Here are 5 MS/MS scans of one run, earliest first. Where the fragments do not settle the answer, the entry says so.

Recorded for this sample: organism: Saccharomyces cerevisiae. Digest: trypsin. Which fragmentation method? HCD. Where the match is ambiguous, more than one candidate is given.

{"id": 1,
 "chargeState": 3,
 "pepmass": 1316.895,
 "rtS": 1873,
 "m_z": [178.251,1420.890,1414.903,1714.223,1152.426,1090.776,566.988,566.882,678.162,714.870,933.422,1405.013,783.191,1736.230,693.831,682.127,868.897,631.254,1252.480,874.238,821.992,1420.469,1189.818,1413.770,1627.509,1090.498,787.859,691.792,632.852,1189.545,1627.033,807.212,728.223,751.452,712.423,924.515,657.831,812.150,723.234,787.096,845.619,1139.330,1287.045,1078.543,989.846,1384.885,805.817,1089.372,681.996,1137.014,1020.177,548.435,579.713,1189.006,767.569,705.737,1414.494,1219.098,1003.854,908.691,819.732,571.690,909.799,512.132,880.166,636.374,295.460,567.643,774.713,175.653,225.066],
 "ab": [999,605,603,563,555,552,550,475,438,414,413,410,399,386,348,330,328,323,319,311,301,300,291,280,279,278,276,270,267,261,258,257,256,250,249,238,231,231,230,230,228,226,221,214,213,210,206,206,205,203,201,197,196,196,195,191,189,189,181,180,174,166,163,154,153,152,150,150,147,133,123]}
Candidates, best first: no confident match

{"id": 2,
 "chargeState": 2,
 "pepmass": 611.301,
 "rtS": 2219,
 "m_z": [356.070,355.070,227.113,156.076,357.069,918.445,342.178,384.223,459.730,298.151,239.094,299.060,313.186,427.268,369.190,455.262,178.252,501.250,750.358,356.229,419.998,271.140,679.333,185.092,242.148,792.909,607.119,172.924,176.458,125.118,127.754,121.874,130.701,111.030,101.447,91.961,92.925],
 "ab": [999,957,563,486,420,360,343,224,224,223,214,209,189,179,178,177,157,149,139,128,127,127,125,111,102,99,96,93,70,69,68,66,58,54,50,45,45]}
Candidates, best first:
- TTTPAATSEQSK [moderate]
Fragment assignments:
- b2-H2O, 185.092
- y9++, 459.730
- y10-H2O++, 501.250
- y6, 679.333
- y7, 750.358
- y9, 918.445

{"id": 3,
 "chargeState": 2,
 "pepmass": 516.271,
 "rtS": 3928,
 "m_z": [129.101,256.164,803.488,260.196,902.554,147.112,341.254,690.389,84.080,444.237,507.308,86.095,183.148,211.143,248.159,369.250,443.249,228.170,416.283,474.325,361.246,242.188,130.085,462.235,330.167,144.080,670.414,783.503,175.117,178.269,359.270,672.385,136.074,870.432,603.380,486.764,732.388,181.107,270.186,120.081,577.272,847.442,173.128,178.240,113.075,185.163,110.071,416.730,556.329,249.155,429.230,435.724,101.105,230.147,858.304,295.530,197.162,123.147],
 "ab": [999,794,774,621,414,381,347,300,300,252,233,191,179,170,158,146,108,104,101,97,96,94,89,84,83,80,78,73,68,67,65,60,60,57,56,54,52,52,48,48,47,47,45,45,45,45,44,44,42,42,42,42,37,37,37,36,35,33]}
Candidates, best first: unidentified

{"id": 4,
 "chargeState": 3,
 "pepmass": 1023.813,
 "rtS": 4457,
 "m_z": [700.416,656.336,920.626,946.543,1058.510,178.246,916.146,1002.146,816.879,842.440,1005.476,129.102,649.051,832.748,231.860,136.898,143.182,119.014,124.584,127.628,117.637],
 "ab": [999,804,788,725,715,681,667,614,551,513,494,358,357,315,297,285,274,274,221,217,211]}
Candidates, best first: unassigned

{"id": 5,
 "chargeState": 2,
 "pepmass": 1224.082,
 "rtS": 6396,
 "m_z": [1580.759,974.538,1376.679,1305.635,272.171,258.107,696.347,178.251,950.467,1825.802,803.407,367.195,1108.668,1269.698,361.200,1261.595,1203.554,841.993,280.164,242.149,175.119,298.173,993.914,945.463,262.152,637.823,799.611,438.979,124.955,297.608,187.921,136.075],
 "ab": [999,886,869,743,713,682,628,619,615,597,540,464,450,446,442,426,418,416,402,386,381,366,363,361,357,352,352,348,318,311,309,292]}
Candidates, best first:
- GAIFAYDEGFATDDGTLATAVWR [high]
Modifications: none
Calculated monoisotopic mass: 2446.1441 Da
Explained intensity: 32%
Residues the ladder does not order: G1-I3, F4-E8, G9-F10, T12-D14, G15-V21
Fragment assignments:
- imm(Y), 136.075
- y1, 175.119
- b3, 242.149
- y2, 361.200
- y9, 974.538
- y12, 1305.635
- y13, 1376.679
- y15, 1580.759